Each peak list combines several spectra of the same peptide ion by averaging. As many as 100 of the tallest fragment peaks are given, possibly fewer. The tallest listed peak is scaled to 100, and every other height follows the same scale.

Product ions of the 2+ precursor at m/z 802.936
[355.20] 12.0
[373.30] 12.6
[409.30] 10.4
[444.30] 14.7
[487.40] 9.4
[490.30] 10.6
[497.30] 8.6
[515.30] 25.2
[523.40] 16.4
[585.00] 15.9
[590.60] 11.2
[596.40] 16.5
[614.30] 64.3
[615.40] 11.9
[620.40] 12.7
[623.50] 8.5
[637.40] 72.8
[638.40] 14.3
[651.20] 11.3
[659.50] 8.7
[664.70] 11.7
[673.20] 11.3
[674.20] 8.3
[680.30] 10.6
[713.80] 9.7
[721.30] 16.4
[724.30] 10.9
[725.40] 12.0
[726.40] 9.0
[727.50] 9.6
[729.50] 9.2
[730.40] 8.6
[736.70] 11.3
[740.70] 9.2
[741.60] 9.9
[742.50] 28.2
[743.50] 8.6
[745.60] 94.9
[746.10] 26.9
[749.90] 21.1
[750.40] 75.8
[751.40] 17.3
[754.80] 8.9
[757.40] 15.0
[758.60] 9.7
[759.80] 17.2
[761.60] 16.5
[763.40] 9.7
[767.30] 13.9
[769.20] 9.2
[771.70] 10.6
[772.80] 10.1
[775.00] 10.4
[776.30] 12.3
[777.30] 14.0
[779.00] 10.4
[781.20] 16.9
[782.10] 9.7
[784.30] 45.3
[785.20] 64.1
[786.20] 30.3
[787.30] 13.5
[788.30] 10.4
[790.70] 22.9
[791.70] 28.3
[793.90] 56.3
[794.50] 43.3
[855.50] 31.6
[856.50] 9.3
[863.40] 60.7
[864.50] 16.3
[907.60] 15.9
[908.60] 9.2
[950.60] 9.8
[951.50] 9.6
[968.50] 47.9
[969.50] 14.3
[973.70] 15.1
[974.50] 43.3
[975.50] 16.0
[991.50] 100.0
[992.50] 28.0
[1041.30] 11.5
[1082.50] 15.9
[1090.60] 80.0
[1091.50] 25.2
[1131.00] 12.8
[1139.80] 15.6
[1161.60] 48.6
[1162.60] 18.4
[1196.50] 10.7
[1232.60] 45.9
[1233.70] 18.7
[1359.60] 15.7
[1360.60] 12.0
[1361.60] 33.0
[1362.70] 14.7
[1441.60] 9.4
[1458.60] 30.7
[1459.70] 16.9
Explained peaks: y8 991.50; y13^2+ 745.60; y9 1090.60; y6 750.40; y5 637.40; b6 614.30; y7 863.40; prec-18^2+ 793.90; y10 1161.60; b9 968.50; y11 1232.60; y12 1361.60; b8 855.50; b13 1458.60; b7 742.50; y8 M+1 992.50; y9 M+1 1091.50; b5 515.30; y11 M+1 1233.70; y10 M+1 1162.60; y6 M+1 751.40; b13 M+1 1459.70; b6-18 596.40; y4 523.40; y7 M+1 864.50; b10 1082.50; b12 1359.60; b4 444.30; y12 M+1 1362.70; b9 M+1 969.50; y5 M+1 638.40; b3 373.30; b7-17 725.40; b3-18 355.20; b12 M+1 1360.60; b6 M+1 615.40; b7-18 724.30; b11 1196.50; y3 409.30; b8 M+1 856.50; b5-18 497.30; b7 M+1 743.50
Best candidate: DKEAAVQLINNYVK - 99%
Modified residues: none | Share of listed intensity explained: 59% | Bond coverage: 13 of 13 | Order not fixed by the main ion series: none

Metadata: Sample organism: Rattus norvegicus. MS2 fragmentation method: CID. Fragments were measured at unit resolution, so match them within 0.5 m/z.